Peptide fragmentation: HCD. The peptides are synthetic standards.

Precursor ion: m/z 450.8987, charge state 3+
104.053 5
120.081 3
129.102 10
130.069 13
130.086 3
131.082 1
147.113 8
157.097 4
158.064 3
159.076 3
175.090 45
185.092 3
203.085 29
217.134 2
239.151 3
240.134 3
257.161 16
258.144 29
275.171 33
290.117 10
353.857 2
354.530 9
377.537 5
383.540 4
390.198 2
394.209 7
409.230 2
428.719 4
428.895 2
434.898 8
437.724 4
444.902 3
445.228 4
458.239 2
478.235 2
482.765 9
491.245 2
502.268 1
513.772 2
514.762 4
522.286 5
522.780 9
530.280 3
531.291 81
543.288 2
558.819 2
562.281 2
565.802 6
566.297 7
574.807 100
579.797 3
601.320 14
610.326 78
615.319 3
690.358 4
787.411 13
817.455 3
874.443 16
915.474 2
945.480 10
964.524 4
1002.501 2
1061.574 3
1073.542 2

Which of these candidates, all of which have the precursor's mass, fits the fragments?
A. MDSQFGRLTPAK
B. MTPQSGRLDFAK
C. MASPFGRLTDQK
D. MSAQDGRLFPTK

The answer is C.

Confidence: almost certain, 99%
Peak labels: M immonium = 104.053; F immonium = 120.081; y1-H2O = 129.102; y1-NH3 = 130.086; internal AS-CO = 131.082; y1 = 147.113; internal SP-CO = 157.097; internal AS = 159.076; a2 = 175.090; internal SP = 185.092; b2 = 203.085; y2-H2O = 257.161; y2-NH3 = 258.144; y2 = 275.171; b3 = 290.117; y9+++ = 354.530; y10+++ = 383.540; y3 = 390.198; y7++ = 409.230; precursor-NH3+++ = 445.228; y8++ = 482.765; y4 = 491.245; y9-H2O++ = 522.286; y9-NH3++ = 522.780; y9++ = 531.291; y10-H2O++ = 565.802; y10-NH3++ = 566.297; y10++ = 574.807; y11-H2O++ = 601.320; y11++ = 610.326; y7 = 817.455; y8 = 964.524; y9 = 1061.574